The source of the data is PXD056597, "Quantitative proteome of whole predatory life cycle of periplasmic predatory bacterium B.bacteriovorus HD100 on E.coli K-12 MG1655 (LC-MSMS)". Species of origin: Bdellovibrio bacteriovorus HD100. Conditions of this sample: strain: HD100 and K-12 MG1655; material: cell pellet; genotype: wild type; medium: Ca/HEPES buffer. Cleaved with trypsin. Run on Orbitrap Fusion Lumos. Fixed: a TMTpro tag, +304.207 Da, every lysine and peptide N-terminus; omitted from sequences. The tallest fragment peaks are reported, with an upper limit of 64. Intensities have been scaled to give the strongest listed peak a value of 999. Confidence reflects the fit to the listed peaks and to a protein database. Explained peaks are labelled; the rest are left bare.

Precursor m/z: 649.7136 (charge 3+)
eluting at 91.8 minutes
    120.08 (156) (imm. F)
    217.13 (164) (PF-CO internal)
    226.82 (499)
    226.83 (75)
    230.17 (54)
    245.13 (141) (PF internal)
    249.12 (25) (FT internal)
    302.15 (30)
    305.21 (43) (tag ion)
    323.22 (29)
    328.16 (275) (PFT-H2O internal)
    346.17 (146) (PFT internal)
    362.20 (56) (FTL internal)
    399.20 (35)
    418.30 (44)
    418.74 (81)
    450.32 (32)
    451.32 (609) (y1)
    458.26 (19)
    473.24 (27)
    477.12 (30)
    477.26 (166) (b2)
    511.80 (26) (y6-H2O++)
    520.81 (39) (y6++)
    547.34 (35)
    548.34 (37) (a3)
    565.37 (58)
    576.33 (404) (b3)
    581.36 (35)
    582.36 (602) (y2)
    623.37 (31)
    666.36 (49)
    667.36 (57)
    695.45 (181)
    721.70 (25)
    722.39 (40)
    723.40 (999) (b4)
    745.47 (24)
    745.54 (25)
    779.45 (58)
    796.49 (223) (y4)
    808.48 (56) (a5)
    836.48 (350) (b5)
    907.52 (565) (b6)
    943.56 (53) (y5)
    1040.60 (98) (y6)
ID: GDVFIAPFTLMK
Assignment confidence: firm, 99%
Other contenders: -
Modified residues: only the fixed ones
Calculated monoisotopic mass: 1946.1196 Da
Mass error: -0.3 ppm
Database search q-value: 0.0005
Observed mass: 1946.119 Da
Stretches of unproven order: G1-D2, T9-L10